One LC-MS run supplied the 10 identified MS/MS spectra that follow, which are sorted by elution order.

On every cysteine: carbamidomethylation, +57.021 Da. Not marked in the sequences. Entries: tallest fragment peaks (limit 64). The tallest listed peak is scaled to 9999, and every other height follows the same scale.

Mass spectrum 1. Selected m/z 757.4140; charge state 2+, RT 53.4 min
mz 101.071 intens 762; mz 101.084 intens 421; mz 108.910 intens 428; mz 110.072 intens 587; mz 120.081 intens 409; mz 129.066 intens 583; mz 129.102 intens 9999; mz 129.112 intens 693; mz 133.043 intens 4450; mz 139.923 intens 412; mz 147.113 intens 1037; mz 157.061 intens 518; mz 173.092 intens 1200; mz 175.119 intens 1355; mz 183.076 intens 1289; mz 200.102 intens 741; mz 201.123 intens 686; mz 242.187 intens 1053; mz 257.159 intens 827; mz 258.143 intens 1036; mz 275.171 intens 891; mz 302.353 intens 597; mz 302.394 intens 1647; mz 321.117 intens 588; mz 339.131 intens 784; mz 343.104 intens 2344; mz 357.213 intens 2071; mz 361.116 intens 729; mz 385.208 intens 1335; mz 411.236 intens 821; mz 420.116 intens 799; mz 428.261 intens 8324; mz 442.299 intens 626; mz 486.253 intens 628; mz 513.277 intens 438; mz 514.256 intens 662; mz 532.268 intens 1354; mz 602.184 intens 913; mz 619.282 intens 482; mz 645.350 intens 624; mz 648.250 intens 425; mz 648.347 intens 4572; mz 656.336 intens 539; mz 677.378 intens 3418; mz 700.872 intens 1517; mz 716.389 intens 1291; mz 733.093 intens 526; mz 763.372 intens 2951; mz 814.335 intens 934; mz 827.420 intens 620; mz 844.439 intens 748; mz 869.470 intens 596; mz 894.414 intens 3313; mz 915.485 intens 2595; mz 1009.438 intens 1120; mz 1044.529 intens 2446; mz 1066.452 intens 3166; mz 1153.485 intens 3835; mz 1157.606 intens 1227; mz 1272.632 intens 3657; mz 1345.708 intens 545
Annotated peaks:
y1-H2O	129.10
y11	1272.63
y8	915.49
y9	1044.53
b3	357.21
y12^2	700.87
y4	532.27
y6	716.39
y10	1157.61
b2	242.19
y1	147.11
y2-NH3	258.14
y2	275.17
y2-H2O	257.16
immonium Q	101.07
y7	844.44
y4-H2O	514.26
internal KDIE	486.25
y5	645.35
y7-NH3	827.42
b8	869.47
Rank 1: IKDIEAQALQEQK
Conf.: 99%
PTMs: none; Molecular formula: C65H112N18O23; Bond coverage: 11 of 12
Probably mixed in: EACSGDMDGYPGVR (2+, m/z 757.31): y1 175.12, b3 361.12, y4 428.26, y6 648.35, y7 763.37, y8 894.41, y9 1009.44, y10 1066.45, y11 1153.49

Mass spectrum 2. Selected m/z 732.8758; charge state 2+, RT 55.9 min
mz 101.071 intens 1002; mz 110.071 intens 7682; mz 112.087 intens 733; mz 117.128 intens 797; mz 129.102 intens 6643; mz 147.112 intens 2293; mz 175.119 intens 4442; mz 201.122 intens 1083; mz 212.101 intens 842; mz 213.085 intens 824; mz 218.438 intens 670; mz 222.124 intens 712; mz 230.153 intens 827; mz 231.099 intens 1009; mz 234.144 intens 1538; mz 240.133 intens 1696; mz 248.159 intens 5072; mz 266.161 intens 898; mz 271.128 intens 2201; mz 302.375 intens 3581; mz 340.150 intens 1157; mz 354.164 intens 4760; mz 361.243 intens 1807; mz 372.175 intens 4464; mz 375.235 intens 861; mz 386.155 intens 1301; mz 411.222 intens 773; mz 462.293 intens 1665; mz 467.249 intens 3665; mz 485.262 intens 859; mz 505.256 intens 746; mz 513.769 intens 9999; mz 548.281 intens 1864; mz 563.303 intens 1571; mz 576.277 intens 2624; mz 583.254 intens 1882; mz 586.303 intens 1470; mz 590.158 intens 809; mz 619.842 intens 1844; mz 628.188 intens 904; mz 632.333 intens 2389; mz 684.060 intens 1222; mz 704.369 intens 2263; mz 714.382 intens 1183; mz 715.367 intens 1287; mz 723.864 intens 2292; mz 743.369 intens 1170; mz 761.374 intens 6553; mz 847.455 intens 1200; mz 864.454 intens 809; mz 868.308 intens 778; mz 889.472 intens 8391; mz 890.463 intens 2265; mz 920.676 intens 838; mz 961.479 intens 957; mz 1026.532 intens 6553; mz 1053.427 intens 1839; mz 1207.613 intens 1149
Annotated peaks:
y8^2	513.77
y7	889.47
immonium H	110.07
y6	761.37
y8	1026.53
y1	175.12
b5	576.28
y5	632.33
prec-H2O^2	723.86
y7 M+1	890.46
b6	704.37
a5	548.28
y10^2	619.84
y9^2	563.30
y6-H2O	743.37
b3	340.15
internal LS	201.12
immonium Q	101.07
b8	961.48
internal HK	266.16
y3	375.24
y8-NH3^2	505.26
immonium R-NH3	112.09
Rank 1: [Gln->pyro-Glu]-QDLVHKEQELSR
Conf.: 99%
PTMs: cyclisation to pyroglutamate on the N-terminus; Molecular formula: C62H101N19O22; Bond coverage: 9 of 11

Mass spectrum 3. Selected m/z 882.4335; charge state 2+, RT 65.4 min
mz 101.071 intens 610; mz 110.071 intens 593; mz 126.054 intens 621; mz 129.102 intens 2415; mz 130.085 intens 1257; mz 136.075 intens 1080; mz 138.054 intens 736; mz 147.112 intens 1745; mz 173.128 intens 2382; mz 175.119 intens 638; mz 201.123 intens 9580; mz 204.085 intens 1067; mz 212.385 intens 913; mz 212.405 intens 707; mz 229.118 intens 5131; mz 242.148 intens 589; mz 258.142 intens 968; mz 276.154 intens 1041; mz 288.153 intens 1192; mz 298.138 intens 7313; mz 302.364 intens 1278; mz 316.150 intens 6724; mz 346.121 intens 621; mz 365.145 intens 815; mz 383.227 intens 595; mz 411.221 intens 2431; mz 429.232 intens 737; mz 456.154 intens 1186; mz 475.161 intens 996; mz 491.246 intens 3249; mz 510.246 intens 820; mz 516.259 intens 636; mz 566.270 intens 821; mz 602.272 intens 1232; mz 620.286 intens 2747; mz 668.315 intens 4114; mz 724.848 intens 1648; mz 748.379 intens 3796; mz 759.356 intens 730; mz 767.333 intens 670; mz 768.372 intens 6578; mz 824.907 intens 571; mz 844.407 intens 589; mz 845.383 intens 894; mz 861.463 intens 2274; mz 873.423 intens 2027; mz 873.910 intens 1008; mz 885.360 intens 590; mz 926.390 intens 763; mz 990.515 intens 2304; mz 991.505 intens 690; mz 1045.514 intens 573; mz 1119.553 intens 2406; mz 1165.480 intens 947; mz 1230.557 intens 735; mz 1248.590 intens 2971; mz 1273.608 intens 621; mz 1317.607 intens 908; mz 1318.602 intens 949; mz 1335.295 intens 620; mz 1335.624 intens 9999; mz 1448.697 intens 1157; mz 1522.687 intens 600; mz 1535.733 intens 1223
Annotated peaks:
y11	1335.62
a2	201.12
b3-H2O	298.14
b3	316.15
y13^2	768.37
b2	229.12
y11^2	668.32
y6	748.38
y4	491.25
y10	1248.59
y5	620.29
b4-H2O	411.22
y1-H2O	129.10
y9	1119.55
y8	990.52
y7	861.46
prec-H2O^2	873.42
y1	147.11
y12^2	724.85
y1-NH3	130.09
y5-H2O	602.27
y13	1535.73
a3	288.15
y12	1448.70
y2	276.15
prec-NH3^2	873.91
internal SEEE	475.16
y2-H2O	258.14
y11-NH3	1318.60
y11-H2O	1317.61
b4	429.23
y13-H2O^2	759.36
y8 M+1	991.51
b5	516.26
internal SEE	346.12
b11	1273.61
immonium Q	101.07
y14^2	824.91
Rank 1: DISISEEEIKESQEK
Conf.: 99%
PTMs: none; Molecular formula: C73H122N18O32; Bond coverage: 13 of 14; Source protein: Protein piccolo (Pclo, Q9QYX7)

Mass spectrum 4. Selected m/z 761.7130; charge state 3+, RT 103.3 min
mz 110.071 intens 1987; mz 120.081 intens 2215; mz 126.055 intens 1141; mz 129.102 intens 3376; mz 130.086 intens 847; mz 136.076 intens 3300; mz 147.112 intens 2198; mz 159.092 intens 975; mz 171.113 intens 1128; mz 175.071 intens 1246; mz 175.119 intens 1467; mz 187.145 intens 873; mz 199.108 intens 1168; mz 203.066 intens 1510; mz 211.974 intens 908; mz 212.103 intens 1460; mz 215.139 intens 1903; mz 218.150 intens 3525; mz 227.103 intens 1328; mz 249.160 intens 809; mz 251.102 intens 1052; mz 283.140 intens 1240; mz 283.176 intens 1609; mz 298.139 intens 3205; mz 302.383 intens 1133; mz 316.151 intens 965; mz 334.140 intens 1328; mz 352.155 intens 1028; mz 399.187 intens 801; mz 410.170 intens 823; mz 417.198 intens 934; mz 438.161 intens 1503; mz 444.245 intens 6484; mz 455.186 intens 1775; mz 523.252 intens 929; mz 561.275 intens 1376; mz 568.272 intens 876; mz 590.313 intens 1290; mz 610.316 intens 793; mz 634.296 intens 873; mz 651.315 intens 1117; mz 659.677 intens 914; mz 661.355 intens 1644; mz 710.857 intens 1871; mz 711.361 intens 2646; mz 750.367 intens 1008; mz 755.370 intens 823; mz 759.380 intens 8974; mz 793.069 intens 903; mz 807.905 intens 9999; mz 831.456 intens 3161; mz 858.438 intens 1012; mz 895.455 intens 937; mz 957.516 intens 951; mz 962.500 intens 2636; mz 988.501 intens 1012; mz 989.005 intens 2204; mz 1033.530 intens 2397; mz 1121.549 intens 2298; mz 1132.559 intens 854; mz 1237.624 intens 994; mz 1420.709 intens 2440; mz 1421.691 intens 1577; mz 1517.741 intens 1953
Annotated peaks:
y13^2	807.91
y12^2	759.38
y11^2 M+1	711.36
y11	1420.71
y8	1121.55
immonium F	120.08
y12	1517.74
y11^2	710.86
b5	455.19
y11 M+1	1421.69
b5-NH3	438.16
y1	175.12
y8^2	561.28
internal PNA	283.14
b7-H2O	651.32
y14^2	858.44
y12-H2O^2	750.37
immonium W	159.09
y6	895.46
b6	568.27
y4	610.32
Rank 1: DGPNALTPPPTTPEWVKFCR
Conf.: 90%
PTMs: only the fixed ones; Molecular formula: C103H155N27O30S; Bond coverage: 9 of 19

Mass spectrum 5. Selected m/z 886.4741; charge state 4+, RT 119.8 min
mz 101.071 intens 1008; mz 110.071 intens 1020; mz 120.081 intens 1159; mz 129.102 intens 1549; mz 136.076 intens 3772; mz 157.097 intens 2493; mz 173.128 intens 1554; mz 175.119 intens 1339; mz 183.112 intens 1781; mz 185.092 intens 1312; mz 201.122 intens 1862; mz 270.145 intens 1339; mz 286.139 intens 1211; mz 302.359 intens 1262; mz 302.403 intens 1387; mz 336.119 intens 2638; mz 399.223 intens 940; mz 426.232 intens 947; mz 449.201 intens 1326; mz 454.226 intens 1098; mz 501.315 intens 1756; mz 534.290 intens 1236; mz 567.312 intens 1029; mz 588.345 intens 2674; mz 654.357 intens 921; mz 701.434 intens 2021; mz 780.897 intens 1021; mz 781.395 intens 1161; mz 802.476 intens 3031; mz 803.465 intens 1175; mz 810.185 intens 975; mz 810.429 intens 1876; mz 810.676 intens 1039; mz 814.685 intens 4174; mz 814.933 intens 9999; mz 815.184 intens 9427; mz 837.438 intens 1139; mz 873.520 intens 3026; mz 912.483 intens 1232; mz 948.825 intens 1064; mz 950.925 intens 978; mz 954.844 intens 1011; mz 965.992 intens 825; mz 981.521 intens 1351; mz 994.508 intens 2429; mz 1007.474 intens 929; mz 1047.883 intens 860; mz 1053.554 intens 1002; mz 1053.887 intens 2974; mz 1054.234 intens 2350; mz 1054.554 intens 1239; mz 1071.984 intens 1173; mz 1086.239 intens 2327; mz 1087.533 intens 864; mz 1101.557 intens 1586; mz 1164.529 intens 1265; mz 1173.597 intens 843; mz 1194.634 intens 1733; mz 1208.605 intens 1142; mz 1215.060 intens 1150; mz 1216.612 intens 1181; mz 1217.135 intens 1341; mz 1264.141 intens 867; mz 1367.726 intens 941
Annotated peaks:
y31^4 M+1	814.93
y31^4 M+2	815.18
y31^4	814.69
immonium Y	136.08
y7	802.48
y8	873.52
y30^3 M+1	1053.89
y5	588.35
y30^3 M+2	1054.23
y6	701.43
b8	810.43
b2	201.12
b2-H2O	183.11
y4	501.32
y11	1194.63
a2	173.13
y1	175.12
b3-H2O	270.15
y30^3 M+3	1054.55
y17^2	912.48
internal TSP	286.14
y23^2	1216.61
immonium H	110.07
immonium Q	101.07
y30^3	1053.55
internal PTVQ	426.23
internal TLSP	399.22
y12^2	654.36
y24-H2O^2	1264.14
Rank 1: VTSPPTVQSTISSSPIHQLSSTIGTYATLSPTKR
Conf.: 90%
PTMs: none; Molecular formula: C154H256N42O53; Bond coverage: 14 of 33

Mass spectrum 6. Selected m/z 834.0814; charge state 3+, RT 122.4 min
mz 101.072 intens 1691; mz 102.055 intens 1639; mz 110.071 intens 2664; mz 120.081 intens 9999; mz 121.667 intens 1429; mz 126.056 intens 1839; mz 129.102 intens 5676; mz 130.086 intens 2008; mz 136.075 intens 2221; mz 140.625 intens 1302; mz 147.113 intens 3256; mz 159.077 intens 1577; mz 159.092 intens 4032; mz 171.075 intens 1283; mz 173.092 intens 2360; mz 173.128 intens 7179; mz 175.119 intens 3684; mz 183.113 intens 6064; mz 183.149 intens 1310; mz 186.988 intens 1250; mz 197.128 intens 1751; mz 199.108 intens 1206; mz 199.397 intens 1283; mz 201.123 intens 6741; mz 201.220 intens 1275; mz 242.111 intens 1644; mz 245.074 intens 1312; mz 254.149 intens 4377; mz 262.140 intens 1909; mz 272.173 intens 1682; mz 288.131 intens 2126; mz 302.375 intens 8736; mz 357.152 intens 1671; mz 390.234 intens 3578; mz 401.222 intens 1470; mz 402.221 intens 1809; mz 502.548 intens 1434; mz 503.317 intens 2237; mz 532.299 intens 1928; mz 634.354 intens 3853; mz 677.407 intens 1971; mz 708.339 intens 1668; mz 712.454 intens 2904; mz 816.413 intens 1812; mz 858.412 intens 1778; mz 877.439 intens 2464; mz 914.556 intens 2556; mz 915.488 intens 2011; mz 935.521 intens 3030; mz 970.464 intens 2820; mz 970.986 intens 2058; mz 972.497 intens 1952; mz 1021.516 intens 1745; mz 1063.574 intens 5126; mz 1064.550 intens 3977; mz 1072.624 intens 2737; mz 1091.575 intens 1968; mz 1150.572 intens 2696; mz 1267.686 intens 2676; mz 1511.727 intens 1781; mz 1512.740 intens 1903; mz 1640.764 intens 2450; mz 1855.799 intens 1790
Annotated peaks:
immonium F	120.08
a2	173.13
b2	201.12
b2-H2O	183.11
y1-H2O	129.10
y10	1063.57
b3-H2O	254.15
immonium W	159.09
y19^2	1064.55
y5	634.35
y3	390.23
y1	147.11
y8	935.52
y17^2	970.46
y21^2	1150.57
y12	1267.69
y16^2	877.44
y15	1640.76
internal AT	173.09
y4	503.32
internal TW	288.13
y1-NH3	130.09
y10^2	532.30
y2	262.14
y14 M+1	1512.74
y14	1511.73
immonium E	102.06
internal SA	159.08
internal TWL	401.22
internal ED	245.07
Rank 1: LSATSTWLEDEGFGATTVMLKDK
Conf.: 99%
PTMs: none; Molecular formula: C110H174N26O38S; Bond coverage: 14 of 22

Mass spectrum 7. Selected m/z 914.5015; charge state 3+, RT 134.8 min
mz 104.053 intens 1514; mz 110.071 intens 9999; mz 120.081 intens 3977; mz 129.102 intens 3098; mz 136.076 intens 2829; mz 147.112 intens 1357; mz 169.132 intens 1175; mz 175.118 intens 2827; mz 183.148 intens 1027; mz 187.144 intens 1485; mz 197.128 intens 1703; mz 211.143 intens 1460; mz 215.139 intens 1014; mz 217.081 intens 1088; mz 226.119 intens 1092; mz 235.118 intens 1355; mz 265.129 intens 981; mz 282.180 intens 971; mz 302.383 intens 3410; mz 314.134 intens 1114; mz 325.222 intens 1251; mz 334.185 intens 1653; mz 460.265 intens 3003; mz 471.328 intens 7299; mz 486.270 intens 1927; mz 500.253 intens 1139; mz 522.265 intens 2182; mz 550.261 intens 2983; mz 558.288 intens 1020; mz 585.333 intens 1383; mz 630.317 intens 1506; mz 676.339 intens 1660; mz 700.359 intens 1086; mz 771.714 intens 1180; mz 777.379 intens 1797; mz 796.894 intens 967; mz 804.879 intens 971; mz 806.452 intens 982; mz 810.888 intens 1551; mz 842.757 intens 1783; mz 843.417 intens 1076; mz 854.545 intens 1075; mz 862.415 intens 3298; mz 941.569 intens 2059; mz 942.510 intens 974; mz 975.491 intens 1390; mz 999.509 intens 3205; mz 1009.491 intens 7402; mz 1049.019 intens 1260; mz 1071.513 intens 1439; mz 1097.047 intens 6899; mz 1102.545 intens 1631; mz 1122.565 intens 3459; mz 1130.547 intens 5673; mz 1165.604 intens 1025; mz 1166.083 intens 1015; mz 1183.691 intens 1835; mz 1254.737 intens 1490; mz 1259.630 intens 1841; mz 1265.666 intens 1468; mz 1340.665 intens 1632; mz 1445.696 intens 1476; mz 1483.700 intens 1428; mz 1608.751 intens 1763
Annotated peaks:
y4	471.33
b10	1130.55
immonium F	120.08
b9	999.51
y1-H2O	129.10
y9	941.57
y11	1183.69
b12	1340.67
a10	1102.55
immonium M	104.05
y12	1254.74
y1	147.11
internal PVK	325.22
b9^2	500.25
b6	700.36
y8	854.55
internal PLFAE	558.29
Rank 1: SRDIEVLEGMPLFAELSGNLVPVKK
Conf.: 90%
PTMs: none; Molecular formula: C123H205N31O37S; Bond coverage: 10 of 24
Probably mixed in: SEPVHPFGLAVYGEHIFWTDWVR (3+, m/z 914.79): y1 175.12, b2 217.08, b3 314.13, y3 460.27, b5 550.26, y5 676.34, y6 862.42, y7 1009.49, y8 1122.57, y9 1259.63, y11 1445.70, b14 1483.70, y12 1608.75

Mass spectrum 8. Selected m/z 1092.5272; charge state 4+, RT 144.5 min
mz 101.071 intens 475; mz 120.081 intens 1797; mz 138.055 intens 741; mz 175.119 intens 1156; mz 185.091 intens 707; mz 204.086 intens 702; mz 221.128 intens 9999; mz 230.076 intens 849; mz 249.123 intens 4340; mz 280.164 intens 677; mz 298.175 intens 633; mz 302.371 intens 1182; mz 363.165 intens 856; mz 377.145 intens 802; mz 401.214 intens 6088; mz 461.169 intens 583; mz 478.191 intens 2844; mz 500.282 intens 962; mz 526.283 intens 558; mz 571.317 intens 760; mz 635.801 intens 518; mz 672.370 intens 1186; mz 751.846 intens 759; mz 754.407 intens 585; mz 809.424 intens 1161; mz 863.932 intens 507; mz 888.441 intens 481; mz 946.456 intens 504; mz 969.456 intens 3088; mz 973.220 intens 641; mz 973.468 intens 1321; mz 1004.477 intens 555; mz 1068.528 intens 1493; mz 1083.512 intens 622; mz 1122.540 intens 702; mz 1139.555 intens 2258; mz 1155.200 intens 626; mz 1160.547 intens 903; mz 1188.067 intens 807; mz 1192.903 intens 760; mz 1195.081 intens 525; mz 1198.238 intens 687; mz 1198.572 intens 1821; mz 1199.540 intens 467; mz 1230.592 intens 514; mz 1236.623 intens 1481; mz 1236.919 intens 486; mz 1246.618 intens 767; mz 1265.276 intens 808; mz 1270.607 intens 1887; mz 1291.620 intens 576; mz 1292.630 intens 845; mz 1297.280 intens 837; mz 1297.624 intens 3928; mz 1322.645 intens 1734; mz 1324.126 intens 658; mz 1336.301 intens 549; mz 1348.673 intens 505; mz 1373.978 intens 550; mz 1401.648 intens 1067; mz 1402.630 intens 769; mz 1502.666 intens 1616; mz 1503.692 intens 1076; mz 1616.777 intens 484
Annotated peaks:
a2	221.13
y3	401.21
b2	249.12
y8	969.46
b4	478.19
y10	1139.56
y11	1270.61
y31^3 M+1	1198.57
immonium F	120.08
y23^2	1322.65
y13	1502.67
y9	1068.53
y6	672.37
y7	809.42
y1	175.12
y13 M+1	1503.69
y12	1401.65
y4	500.28
y30^3	1160.55
b3	363.17
internal ND	230.08
y34^3	1297.28
y20^2	1188.07
internal FND	377.15
y12 M+1	1402.63
y5	571.32
y13^2	751.85
internal PS	185.09
y10-NH3	1122.54
y31^3	1198.24
internal PSL-H2O	280.16
internal PSL	298.18
b4-NH3	461.17
internal PSLLD	526.28
y11^2	635.80
b11	1230.59
y16^2	946.46
y28-H2O^2	1616.78
b8	888.44
immonium Q	101.07
Rank 1: TFNDPSLLDNLQNNHPTAPIICEFLTMMAVCHTAVPER
Conf.: 99%
PTMs: only the fixed ones; Molecular formula: C189H296N52O59S4; Bond coverage: 21 of 37; Source protein: Phospholipid-transporting ATPase IA (Atp8a1, P70704)

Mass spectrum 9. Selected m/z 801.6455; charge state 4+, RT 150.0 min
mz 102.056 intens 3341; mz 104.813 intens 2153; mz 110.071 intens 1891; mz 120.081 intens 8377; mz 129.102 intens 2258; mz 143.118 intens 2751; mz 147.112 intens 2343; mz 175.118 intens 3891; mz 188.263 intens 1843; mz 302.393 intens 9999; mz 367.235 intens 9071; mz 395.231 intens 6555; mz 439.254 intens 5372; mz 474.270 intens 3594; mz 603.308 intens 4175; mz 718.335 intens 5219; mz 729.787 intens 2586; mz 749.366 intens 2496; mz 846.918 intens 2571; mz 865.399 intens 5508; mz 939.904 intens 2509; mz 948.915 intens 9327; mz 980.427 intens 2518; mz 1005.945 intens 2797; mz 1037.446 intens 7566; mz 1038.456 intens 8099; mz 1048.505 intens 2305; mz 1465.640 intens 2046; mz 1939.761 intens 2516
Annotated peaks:
immonium F	120.08
y9 M+1	1038.46
y9	1037.45
y7	865.40
y6	718.34
y5	603.31
y1	175.12
y4	474.27
immonium E	102.06
b16-NH3^2	846.92
y8	980.43
b14^2	749.37
immonium H	110.07
Rank 1: LTCNDTSAALLISHIVQSEIGDFDEALDR
Conf.: 90%
PTMs: only the fixed ones; Molecular formula: C136H219N37O50S; Bond coverage: 8 of 28

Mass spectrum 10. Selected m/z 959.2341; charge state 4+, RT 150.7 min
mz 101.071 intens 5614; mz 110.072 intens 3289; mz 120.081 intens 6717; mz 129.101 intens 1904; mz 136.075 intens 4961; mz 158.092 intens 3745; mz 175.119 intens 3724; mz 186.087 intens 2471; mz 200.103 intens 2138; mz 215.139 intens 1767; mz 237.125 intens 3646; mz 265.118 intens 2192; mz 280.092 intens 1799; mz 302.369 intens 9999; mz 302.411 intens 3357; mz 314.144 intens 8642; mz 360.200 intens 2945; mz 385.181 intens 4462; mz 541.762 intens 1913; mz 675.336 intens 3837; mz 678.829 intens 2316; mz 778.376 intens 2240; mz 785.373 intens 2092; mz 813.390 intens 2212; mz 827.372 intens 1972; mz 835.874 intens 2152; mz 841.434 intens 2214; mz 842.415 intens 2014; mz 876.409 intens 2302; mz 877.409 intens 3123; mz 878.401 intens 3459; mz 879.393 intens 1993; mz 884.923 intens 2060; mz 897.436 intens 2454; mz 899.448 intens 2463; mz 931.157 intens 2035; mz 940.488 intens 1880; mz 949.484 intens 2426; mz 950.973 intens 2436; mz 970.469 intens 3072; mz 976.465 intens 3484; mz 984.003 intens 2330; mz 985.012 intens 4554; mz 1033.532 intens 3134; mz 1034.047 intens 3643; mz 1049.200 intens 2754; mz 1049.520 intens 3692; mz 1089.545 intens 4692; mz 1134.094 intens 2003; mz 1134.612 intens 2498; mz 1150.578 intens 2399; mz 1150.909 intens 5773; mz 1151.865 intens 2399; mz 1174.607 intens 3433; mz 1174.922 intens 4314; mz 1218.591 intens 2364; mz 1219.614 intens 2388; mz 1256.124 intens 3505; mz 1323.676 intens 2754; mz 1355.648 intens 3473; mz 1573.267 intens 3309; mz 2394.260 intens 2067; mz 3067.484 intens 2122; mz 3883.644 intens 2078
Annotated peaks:
b3	314.14
y32^3 M+1	1150.91
immonium Q	101.07
y10	1089.55
b4	385.18
y6	675.34
a2	158.09
y1	175.12
y19^2 M+1	1034.05
y9	976.47
y12	1355.65
y8 M+1	878.40
b23-H2O^2	1174.61
immonium H	110.07
y19^2	1033.53
y8	877.41
y3	360.20
b2	186.09
y32^3	1150.58
y11 M+1	1219.61
y11	1218.59
y18^2	984.00
b17-NH3^2	876.41
y14^2	785.37
b17^2	884.92
y15^2	842.42
y8 M+2	879.39
b11^2	541.76
Rank 1: NAQAPAHPSAHLEEDTVVAVLNTIHEIVSDSLDNAR
Conf.: 90%
PTMs: none; Molecular formula: C163H261N49O58; Bond coverage: 16 of 35

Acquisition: Species in the dataset: Mus musculus and Rattus norvegicus. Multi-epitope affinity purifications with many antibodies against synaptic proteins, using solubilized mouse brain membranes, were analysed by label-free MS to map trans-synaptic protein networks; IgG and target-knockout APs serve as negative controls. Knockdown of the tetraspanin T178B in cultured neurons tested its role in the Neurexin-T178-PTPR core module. Sample details: material: brain membrane fraction; treatment: none (input membranes); method: Q Exactive HF-X, HCD top25. Peptides were produced with trypsin as the protease. The data were collected using HCD fragmentation.